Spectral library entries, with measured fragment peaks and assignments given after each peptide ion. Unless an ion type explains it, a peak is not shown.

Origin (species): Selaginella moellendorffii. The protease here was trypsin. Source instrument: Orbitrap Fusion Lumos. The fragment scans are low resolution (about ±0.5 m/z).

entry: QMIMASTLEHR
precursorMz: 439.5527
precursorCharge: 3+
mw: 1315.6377
mz_array: [175.25, 288.32, 312.30, 328.35, 353.49, 356.22, 357.24, 371.95, 407.50, 433.86, 473.00, 529.59, 554.43, 555.48, 594.51]
intensity_array: [44, 106, 90, 127, 196, 131, 27, 202, 501, 1000, 618, 499, 133, 60, 533]
ann: ["y1", "b5(2+)", "y2", "y5(2+)", "y9(3+)", "b3-NH3", "b3-NH3+i", "y6(2+)", "y7(2+)", "parent-H2O(3+)", "y8(2+)", "y9(2+)", "y4", "y4+i", "y10(2+)"]
Probability correct: 0.99

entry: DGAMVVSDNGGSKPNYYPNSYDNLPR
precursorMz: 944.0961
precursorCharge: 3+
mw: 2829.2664
mz_array: [538.56, 573.46, 660.55, 777.68, 797.34, 807.24, 846.66, 863.52, 864.70, 865.51, 871.34, 889.69, 914.75, 971.92, 978.58, 1028.50, 1075.75, 1076.77, 1086.40, 1090.53, 1129.98, 1218.87, 1219.96, 1229.06, 1238.83, 1239.86, 1280.55, 1756.17, 1757.20]
intensity_array: [209, 87, 64, 81, 235, 432, 60, 131, 167, 65, 257, 70, 78, 146, 72, 117, 756, 486, 316, 87, 1000, 185, 197, 563, 188, 94, 154, 87, 82]
ann: ["y9(2+)", "b6", "b7", "y6", "b16(2+)", "y13(2+)", "y7-H2O", "y23(3+)", "y7", "y7+i", "y14(2+)", "b9", "y15(2+)", "y17(2+)", "y8", "y18(2+)", "y9", "y9+i", "y19(2+)", "b12", "y20(2+)", "b13", "y22-H2O(2+)", "y22(2+)", "y10", "y10+i", "b24(2+)", "b17", "b17+i"]
Probability correct: 0.99

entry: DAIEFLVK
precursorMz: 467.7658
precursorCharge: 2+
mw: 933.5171
mz_array: [159.09, 187.10, 246.25, 272.29, 282.23, 300.32, 359.35, 374.94, 429.36, 430.38, 458.99, 506.45, 558.44, 635.54, 636.54, 671.53, 689.44, 690.50, 748.65, 749.61, 770.56, 771.54, 788.63, 789.60]
intensity_array: [93, 167, 66, 63, 20, 186, 44, 231, 60, 24, 395, 131, 21, 957, 361, 26, 103, 50, 1000, 468, 68, 32, 200, 77]
ann: ["a2", "b2", "y2", "a3", "b3-H2O", "b3", "y3", "y6(2+)", "b4", "b4+i", "parent-H2O(2+)", "y4", "b5-H2O", "y5", "y5+i", "b6-H2O", "b6", "b6+i", "y6", "y6+i", "b7-H2O", "b7-H2O+i", "b7", "b7+i"]
Probability correct: 0.99